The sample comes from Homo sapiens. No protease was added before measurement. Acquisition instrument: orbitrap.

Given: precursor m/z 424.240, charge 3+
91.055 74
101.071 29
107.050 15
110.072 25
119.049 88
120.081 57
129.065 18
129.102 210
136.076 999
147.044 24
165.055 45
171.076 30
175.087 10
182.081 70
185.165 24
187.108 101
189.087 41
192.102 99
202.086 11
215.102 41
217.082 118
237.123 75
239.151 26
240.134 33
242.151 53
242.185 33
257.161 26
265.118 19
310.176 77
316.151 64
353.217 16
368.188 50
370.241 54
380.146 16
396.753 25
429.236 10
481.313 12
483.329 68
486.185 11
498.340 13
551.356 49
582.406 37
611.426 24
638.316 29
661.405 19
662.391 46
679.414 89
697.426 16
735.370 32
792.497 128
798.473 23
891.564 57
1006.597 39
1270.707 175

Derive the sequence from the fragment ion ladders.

The precursor m/z of 424.240 at charge 3+ translates to a neutral mass of 1269.698 Da.

Reading the y ions from the C-terminus, with water plus a proton (19.018) as the start:
y1 182.081: +163.063 = Y
y2 310.176: +128.095 = K
y4 551.356: +241.180 = possibly K + L/I
y5 679.414: +128.058 = Q
y6 792.497: +113.083 = L/I
y7 891.564: +99.067 = V
y8 1006.597: +115.033 = D
End of the y ladder to MH+: 264.11 = possibly T + Y

Here is the b series, read from the N-terminus and starting from a proton (1.007):
b2 265.118: +264.111 = possibly T + Y
b3 380.146: +115.028 = D

What the steps support is <264.111>DVLQ<241.180>KY; they leave the rest open. Any L could be I.

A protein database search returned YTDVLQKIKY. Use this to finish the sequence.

264.111 Da is YT, whose residues add up to 264.111.
241.180 Da is KI, whose residues add up to 241.179.
Calculated mass 1269.697 Da; observed 1269.698 Da.

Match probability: 0.99
Ion assignments:
101.071,imm Q
136.076,imm Y
182.081,y1
187.108,internal-DV-CO
189.087,internal-TD-CO
215.102,internal-DV
217.082,internal-TD
237.123,a2
242.151,internal-LQ
242.185,internal-KI
257.161,internal-QK
265.118,b2
310.176,y2
316.151,internal-TDV
380.146,b3
396.753,y6^2+
429.236,internal-TDVL
483.329,internal-LQKI
498.340,internal-QKIK
551.356,y4
662.391,y5-NH3
679.414,y5
792.497,y6
891.564,y7
1006.597,y8
1270.707,precursor